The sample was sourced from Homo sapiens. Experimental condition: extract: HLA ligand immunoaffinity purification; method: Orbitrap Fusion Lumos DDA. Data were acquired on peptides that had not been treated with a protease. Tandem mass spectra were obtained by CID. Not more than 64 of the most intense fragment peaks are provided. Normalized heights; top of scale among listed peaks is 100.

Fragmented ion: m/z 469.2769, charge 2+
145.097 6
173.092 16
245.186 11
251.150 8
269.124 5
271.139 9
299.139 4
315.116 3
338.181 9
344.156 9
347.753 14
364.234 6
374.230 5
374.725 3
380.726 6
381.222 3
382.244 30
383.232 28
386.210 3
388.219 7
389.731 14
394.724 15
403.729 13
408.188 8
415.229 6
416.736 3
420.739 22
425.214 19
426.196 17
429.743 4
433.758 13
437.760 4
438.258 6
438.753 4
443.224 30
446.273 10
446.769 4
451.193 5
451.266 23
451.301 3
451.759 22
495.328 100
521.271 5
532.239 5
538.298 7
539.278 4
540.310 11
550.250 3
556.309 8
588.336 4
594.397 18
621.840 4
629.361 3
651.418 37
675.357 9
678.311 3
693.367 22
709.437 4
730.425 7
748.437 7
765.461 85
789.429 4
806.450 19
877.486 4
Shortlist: {"ATNGVLHIL": "fairly confident, 90%", "ATNGVIHII": "doubtful, 10%"}
Mass alone cannot separate the I and L versions.
Mods: none
Chemical formula: C42H72N12O12
Calculated monoisotopic mass: 936.5393 Da
Ion assignments for the leading candidate: 495.328 [y4], 765.461 [y7], 651.418 [y6], 382.244 [y3], 443.224 [b5], 383.232 [y7^2], 693.367 [b7], 425.214 [b5-H2O], 806.450 [b8], 594.397 [y5], 426.196 [b5-NH3], 173.092 [b2], 394.724 [b8-H2O^2], 403.729 [b8^2], 433.758 [y8^2], 245.186 [y2], 344.156 [b4], 675.357 [b7-H2O], 338.181 [b7-H2O^2], 271.139 [internal NGV], 251.150 [internal LH], 556.309 [b6], 538.298 [b6-H2O], 748.437 [y7-NH3], 145.097 [a2], 415.229 [a5], 364.234 [y3-H2O], 269.124 [b3-H2O], 539.278 [b6-NH3], 789.429 [b8-NH3]
Probable second peptide in the scan: DAYTVQQL (2+), giving 388.219 [y3], 550.250 [b5], 588.336 [y5], 678.311 [b6]